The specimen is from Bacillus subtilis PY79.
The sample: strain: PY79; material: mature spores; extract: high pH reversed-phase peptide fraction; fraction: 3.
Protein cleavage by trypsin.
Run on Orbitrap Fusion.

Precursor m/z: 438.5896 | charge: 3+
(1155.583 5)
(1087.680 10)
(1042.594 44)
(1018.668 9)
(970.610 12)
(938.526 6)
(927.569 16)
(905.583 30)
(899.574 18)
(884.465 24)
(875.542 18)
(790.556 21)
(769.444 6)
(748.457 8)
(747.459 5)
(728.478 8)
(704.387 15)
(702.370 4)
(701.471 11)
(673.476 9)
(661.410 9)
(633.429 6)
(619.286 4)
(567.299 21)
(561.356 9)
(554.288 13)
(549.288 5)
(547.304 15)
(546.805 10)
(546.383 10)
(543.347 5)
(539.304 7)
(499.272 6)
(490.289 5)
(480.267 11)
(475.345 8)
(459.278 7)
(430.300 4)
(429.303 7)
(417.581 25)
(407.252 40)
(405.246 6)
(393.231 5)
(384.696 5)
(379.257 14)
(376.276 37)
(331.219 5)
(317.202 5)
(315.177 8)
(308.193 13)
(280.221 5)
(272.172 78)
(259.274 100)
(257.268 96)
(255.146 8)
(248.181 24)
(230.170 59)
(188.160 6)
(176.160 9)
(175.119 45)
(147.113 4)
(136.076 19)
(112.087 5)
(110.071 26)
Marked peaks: H immonium (110.071), R-NH3 immonium (112.087), cleaved tag (230.170), y1 (376.276), a3 (379.257), b6²⁺ (384.696), b3 (407.252), y2 (475.345), b4-CH4SO (490.289), y3 (546.383), b4 (554.288), y4 (661.410), b6-CH4SO (704.387)
Best hit: RIHM(ox)VDAVK(tmt)
Estimated confidence: 0.90
Other candidates: none
Chemical formula: C54[13C]4H101N16[15N]O15S | Intensity explained: 23% | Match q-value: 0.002 | From protein: Lysine--tRNA ligase (lysS, P37477) | Organism: Bacillus subtilis | Order taken from the database: R1-H3